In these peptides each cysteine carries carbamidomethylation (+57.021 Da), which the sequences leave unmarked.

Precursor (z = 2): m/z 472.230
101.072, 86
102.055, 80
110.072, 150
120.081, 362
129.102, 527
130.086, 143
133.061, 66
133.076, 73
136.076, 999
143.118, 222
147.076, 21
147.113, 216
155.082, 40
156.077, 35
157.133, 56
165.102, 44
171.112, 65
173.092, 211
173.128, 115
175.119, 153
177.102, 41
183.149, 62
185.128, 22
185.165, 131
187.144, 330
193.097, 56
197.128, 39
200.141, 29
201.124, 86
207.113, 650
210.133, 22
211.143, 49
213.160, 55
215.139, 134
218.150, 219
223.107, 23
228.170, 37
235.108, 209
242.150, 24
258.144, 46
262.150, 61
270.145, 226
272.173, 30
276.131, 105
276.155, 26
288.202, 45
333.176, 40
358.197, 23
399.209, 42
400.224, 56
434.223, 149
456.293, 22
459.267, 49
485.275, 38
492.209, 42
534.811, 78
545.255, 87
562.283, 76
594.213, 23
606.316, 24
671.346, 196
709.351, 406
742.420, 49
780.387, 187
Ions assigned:
* 147.113 = y1 +K
* 218.150 = y2 +A
* 333.176 = y3 +D
* 434.223 = y4 +T
* 562.283 = y5 +Q
* 709.351 = y6 +F
* 780.387 = y7 +A
* 235.108 = b2 +YA
* 129.102 = y1-H2O
* 130.086 = y1-NH3
* 200.141 = y2-H2O
* 201.124 = y2-NH3
* 545.255 = y5-NH3
* 207.113 = a2
* 276.131 = int(FQ)
* 492.209 = int(FQTD)
* 101.072 = imm. Q
* 120.081 = imm. F
* 136.076 = imm. Y
Candidate: YAFQTDAK - near certain, 99%
Modified residues: none | Explained intensity: 58% | Bond coverage: 7 of 7 | Source protein: Ribosomal protein S6 kinase alpha-4 (RPS6KA4, O75676) | Position in protein: 103-110 | Protein's organism: Homo sapiens | Order not fixed by the main ion series: none

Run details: The sample was taken from Homo sapiens. Recorded for this sample: extract: multidrug inhibitor bead kinase enrichment; method: 2 m monolithic silica-C18 column, Q Exactive. Fragment ions were generated by HCD.